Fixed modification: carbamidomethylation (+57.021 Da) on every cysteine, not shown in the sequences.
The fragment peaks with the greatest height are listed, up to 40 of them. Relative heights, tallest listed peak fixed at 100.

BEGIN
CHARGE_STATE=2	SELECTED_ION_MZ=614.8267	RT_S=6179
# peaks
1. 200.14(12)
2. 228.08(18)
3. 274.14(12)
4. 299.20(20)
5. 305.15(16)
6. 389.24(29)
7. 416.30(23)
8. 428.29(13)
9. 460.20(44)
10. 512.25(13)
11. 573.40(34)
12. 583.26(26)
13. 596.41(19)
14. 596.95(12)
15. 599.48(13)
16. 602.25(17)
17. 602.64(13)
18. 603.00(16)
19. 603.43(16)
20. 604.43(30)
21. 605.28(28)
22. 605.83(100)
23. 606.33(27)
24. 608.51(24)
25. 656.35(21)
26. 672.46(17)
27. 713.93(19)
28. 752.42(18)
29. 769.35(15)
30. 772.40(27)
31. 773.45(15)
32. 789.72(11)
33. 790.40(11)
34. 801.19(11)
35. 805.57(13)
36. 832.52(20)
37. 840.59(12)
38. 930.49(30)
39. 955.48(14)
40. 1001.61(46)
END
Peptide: NLAEEVLADVR
Conf.: 0.99
Modifications: none
Elemental formula: C52H89N15O19
Intensity explained: 52%
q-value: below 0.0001
Protein: Deacetylase sirtuin-type domain-containing protein (AB1Y20_019087, A0AB34JQ81)
Species: Prymnesium parvum
Neutral mass: 1227.639 Da
Peak assignments:
274.14 y2
389.24 y3
460.20 y4
573.40 y5
672.46 y6
930.49 y8
1001.61 y9
228.08 b2
299.20 b3
428.29 b4
656.35 b6
769.35 b7
840.59 b8
955.48 b9
752.42 b7-NH3
200.14 a2
605.83 parent-H2O++

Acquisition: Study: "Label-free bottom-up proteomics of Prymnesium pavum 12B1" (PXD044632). The biological source of the sample is Prymnesium parvum. Sample details: strain: 12B1; material: lyophilized cell pellet; extract: tryptic peptides (urea/SDS lysate). Peptides were generated by digestion with trypsin. The peptide ions were fragmented by CID; the mass spectrometer was Orbitrap Fusion. Fragments were measured at unit resolution, so match them within 0.5 m/z.